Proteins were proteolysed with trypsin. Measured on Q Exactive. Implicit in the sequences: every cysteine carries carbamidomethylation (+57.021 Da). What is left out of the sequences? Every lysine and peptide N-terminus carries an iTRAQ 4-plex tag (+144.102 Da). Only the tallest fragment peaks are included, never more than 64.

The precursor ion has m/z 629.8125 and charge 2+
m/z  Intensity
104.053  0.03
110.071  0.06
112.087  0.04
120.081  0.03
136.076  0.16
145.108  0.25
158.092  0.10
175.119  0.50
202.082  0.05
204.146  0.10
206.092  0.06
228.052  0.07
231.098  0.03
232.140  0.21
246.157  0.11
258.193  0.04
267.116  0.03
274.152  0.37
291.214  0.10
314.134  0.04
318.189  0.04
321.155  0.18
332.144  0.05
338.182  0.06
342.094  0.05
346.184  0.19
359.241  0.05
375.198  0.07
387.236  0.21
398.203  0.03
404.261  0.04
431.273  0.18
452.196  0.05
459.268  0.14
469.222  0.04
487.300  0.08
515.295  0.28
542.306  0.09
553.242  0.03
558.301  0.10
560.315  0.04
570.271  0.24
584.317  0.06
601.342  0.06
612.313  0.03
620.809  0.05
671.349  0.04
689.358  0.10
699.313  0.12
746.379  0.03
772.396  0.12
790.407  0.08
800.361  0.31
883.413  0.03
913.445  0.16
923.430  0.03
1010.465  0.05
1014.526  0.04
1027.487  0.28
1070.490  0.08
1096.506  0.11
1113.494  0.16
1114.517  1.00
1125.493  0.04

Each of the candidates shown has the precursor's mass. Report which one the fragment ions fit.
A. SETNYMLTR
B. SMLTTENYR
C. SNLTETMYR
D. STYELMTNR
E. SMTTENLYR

C
Matched b and y ion counts: 3 for A, 4 for B, 14 for C, 3 for D and 5 for E.

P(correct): 99%
Annotation:
mz,ion
175.119,y1
338.182,y2
469.222,y3
570.271,y4
699.313,y5
800.361,y6
913.445,y7
1027.487,y8
232.140,b1
346.184,b2
459.268,b3
560.315,b4
689.358,b5
790.407,b6
158.092,y1-NH3
321.155,y2-NH3
452.196,y3-NH3
553.242,y4-NH3
1010.465,y8-NH3
542.306,b4-H2O
671.349,b5-H2O
772.396,b6-H2O
204.146,a1
318.189,a2
431.273,a3
620.809,p-H2O++
231.098,internal-TE
314.134,internal-TET-H2O
332.144,internal-TET
104.053,Imm-M
112.087,Imm-R-NH3
136.076,Imm-Y
145.108,intact tag